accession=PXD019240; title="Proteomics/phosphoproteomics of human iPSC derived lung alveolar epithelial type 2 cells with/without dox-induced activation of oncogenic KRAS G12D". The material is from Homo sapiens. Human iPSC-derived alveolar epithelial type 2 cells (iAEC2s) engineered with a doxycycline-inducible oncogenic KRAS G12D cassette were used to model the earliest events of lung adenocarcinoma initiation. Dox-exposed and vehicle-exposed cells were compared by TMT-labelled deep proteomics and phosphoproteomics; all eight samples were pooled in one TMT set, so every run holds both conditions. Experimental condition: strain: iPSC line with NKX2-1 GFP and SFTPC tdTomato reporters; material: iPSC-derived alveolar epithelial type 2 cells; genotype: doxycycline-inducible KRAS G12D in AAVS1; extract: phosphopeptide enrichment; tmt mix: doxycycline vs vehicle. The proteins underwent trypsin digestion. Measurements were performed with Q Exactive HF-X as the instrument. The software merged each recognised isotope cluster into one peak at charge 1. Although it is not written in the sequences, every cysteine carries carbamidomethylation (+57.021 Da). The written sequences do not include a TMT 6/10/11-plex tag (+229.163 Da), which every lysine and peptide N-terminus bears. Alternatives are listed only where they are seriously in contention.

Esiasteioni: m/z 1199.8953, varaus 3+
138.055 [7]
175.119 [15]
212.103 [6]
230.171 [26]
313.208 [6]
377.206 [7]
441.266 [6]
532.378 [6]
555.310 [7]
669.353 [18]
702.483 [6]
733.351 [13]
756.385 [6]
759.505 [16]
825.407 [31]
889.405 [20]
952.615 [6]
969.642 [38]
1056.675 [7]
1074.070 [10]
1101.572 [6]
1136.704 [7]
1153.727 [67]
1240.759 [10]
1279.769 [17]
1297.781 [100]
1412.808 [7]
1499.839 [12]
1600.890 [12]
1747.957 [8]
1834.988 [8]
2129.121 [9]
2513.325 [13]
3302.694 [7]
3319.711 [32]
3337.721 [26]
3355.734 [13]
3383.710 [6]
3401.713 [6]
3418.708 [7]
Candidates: {"M(+15.99)QNNSS(+79.97)PSIS(+79.97)PNTSFTSDGSPSPLGGIKR": 0.70, "M(+15.99)QNNSS(+79.97)PS(+79.97)ISPNTSFTSDGSPSPLGGIKR": 0.10, "M(+15.99)QNNS(+79.97)SPSIS(+79.97)PNTSFTSDGSPSPLGGIKR": 0.10}
Localization is not certain.
Source protein: 5'-3' exoribonuclease 2 (XRN2, Q9H0D6)
Measured neutral mass: 3596.664 Da
Annotated peaks, taking the likeliest candidate:
mz,ion
175.119,y1
212.103,int. PN
230.171,cleaved tag
377.206,b1
441.266,b2-CH4SO
532.378,y2
555.310,b3-CH4SO
669.353,b4-CH4SO
702.483,y4
733.351,b4
756.385,b5-CH4SO
759.505,y5
889.405,b6-H3PO4
952.615,y7-NH3
969.642,y7
1056.675,y8
1074.070,y19^2+
1136.704,y9-NH3
1153.727,y9
1240.759,y10
1279.769,y11-H2O
1297.781,y11
1412.808,y12
1499.839,y13
1600.890,y14
1747.957,y15
1834.988,y16
2129.121,y19-H2O
2513.325,y23-H3PO4